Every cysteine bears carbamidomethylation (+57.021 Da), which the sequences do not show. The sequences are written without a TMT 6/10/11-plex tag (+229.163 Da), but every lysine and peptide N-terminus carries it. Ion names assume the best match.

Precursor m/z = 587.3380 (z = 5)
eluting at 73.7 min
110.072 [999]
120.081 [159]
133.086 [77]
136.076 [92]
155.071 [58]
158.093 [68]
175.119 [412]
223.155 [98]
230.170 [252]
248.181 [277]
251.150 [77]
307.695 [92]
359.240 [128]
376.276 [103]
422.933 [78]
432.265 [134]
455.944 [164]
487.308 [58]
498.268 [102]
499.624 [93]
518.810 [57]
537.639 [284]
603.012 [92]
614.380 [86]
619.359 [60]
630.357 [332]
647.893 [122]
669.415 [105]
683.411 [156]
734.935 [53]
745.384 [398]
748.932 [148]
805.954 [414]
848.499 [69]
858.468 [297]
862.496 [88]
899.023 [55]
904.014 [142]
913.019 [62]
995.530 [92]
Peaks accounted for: 175.119 [y1 +R], 630.357 [y6], 745.384 [y7 +D], 858.468 [y8 +L], 995.530 [y9 +H], 498.268 [y9(2+)], 614.380 [b3 +RLD], 307.695 [b3(2+)], 647.893 [b9(2+)], 432.265 [b9(3+)], 683.411 [b10(2+) +A], 455.944 [b10(3+)], 748.932 [b11(2+) +M], 499.624 [b11(3+)], 805.954 [b12(2+) +N], 537.639 [b12(3+)], 862.496 [b13(2+) +L], 913.019 [b14(2+) +T], 158.093 [y1-NH3], 518.810 [b7-NH3(2+)], 904.014 [b14-H2O(2+)], 223.155 [internal LH-CO], 251.150 [internal LH], 110.072 [immonium H], 230.170 [whole tag]
Candidate peptides:
#1 RLDSRPVLQAMNLTLHLDGAVLDR, probability 90%
PTMs: only the fixed ones
Formula: C124[13C]4H219N38[15N]O37S
Monoisotopic mass: 2931.6279 Da
Error: +8.7 ppm
Cleavages seen: 12 of 23
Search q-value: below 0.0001
Order taken from the database: R1-D3, S4-Q9, G19-D23

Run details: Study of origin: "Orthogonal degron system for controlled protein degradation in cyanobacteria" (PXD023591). Source organism: Synechococcus elongatus PCC 7942 = FACHB-805. Conditions of this sample: strain: PCC 7942; method: TMT labelling, nanoLC-MS/MS Q Exactive HF-X, HCD DDA; mixed conditions: uninduced, 2 h induced, 4 h induced degron system (3 replicates each). Digestion: trypsin.